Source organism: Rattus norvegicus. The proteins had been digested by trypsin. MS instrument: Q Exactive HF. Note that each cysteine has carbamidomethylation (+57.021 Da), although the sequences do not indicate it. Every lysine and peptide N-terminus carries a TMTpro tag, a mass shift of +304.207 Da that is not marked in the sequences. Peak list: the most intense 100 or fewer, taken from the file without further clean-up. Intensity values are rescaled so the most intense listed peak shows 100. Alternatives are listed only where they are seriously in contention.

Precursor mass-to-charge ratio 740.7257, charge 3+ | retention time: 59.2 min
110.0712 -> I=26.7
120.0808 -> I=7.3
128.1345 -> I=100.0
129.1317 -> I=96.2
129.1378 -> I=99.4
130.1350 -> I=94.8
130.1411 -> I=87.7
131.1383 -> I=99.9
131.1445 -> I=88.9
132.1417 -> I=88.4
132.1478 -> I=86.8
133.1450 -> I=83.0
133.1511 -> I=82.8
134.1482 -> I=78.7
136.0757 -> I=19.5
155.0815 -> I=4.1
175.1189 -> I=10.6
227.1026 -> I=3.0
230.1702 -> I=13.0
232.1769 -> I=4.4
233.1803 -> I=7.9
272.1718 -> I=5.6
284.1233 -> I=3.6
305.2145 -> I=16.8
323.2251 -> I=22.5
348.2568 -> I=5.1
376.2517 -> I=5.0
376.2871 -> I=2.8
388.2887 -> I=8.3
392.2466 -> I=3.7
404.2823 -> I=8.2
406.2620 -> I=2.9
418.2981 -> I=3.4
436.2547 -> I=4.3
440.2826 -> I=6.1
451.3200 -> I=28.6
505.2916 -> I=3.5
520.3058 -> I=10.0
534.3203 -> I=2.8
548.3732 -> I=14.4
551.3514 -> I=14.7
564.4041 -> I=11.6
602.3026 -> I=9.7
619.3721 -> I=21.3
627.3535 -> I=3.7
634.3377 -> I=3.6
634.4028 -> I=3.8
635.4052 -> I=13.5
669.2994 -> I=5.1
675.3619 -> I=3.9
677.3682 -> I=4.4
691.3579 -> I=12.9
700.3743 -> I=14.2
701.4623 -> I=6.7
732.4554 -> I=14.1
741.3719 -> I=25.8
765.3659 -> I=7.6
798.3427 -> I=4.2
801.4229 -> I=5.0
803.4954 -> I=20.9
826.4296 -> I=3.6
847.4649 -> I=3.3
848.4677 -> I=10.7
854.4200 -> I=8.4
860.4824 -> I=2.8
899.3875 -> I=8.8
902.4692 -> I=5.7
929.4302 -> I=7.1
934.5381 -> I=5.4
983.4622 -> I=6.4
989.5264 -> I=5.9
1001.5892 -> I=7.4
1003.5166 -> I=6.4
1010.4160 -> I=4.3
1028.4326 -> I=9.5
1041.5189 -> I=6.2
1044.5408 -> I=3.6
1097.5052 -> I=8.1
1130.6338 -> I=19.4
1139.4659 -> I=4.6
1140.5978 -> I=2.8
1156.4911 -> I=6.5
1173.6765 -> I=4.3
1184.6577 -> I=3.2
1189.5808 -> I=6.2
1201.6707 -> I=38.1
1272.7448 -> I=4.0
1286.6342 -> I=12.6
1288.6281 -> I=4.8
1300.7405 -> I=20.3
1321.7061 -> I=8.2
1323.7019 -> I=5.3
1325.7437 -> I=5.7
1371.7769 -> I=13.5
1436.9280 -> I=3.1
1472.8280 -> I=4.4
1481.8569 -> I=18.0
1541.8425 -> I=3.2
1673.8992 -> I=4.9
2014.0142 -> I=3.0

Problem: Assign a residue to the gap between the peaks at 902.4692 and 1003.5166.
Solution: They sit 101.0474 apart, and that matches threonine (T) (residue mass 101.0477).

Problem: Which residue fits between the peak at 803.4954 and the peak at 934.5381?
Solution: The observed gap, 131.0427, agrees with the residue mass of methionine (M), 131.0405.

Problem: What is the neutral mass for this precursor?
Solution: Result 2219.155 Da; calc: (m/z − 1.00728) × 3.

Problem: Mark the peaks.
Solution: {"175.1189": "y1 +R", "700.3743": "y6", "801.4229": "y7 +T", "902.4692": "y8 +T", "1003.5166": "y9 +T", "1189.5808": "y11 +GE", "1286.6342": "y12 +P", "392.2466": "b1 +S", "520.3058": "b2 +Q", "619.3721": "b3 +V", "732.4554": "b4 +L", "803.4954": "b5 +A", "934.5381": "b6 +M", "305.2145": "tag ion", "128.1345": "tag reporter", "129.1317": "tag reporter", "129.1378": "tag reporter", "130.1350": "tag reporter", "130.1411": "tag reporter", "131.1383": "tag reporter", "131.1445": "tag reporter", "132.1417": "tag reporter", "132.1478": "tag reporter", "133.1450": "tag reporter", "133.1511": "tag reporter", "134.1482": "tag reporter"}

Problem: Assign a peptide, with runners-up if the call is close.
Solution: SQVLAMPGETTTPVQSNR
Probability correct: 99%
Also possible: none found